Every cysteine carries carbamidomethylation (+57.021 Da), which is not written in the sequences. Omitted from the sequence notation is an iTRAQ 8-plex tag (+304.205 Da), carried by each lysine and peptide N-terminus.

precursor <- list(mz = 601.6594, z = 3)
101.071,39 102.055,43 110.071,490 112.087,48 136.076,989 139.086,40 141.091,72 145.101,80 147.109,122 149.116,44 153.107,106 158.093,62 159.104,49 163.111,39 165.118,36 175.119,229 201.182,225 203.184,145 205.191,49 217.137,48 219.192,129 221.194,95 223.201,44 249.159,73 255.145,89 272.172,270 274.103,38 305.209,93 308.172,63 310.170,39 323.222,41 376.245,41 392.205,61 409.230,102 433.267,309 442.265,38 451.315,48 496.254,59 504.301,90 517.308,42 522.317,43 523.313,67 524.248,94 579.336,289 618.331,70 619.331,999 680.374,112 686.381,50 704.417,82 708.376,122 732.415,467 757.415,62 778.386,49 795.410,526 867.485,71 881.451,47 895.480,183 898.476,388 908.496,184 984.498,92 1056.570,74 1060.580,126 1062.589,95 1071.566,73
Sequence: QADLYISEGLHPR 99%
PTMs: only the fixed ones
Formula: C73[13C]7H127N22[15N]O24
Theoretical neutral mass: 1801.9630 Da
Precursor mass error: -3.6 ppm
Matched intensity: 65%
Backbone bonds with an ion: 12 of 12
Fragment annotation:
101.071,39(immonium Q) 102.055,43(immonium E) 110.071,490(immonium H) 112.087,48(immonium R-NH3) 136.076,989(immonium Y) 139.086,40(?) 141.091,72(?) 145.101,80(?) 147.109,122(?) 149.116,44(?) 153.107,106(?) 158.093,62(y1-NH3) 159.104,49(?) 163.111,39(?) 165.118,36(?) 175.119,229(y1) 201.182,225(?) 203.184,145(?) 205.191,49(?) 217.137,48(?) 219.192,129(?) 221.194,95(?) 223.201,44(?) 249.159,73(?) 255.145,89(y2-NH3) 272.172,270(y2) 274.103,38(internal-SEG) 305.209,93(?) 308.172,63(internal-GLH) 310.170,39(?) 323.222,41(?) 376.245,41(?) 392.205,61(y3-NH3) 409.230,102(y3) 433.267,309(b1) 442.265,38(?) 451.315,48(?) 496.254,59(?) 504.301,90(b2) 517.308,42(?) 522.317,43(y4) 523.313,67(?) 524.248,94(?) 579.336,289(y5) 618.331,70(?) 619.331,999(b3) 680.374,112(?) 686.381,50(?) 704.417,82(?) 708.376,122(y6) 732.415,467(b4) 757.415,62(?) 778.386,49(y7-NH3) 795.410,526(y7) 867.485,71(a5) 881.451,47(?) 895.480,183(b5) 898.476,388(?) 908.496,184(y8) 984.498,92(?) 1056.570,74(?) 1060.580,126(?) 1062.589,95(?) 1071.566,73(y9)

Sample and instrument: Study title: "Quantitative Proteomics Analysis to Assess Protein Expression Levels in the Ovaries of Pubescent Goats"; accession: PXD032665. Species sampled: Capra hircus. Experimental condition: strain: Anhui white goat; material: ovary; itraq mix: prepubertal and pubertal ovaries. The proteins had been digested by trypsin. What were the spectra measured on? Q Exactive HF.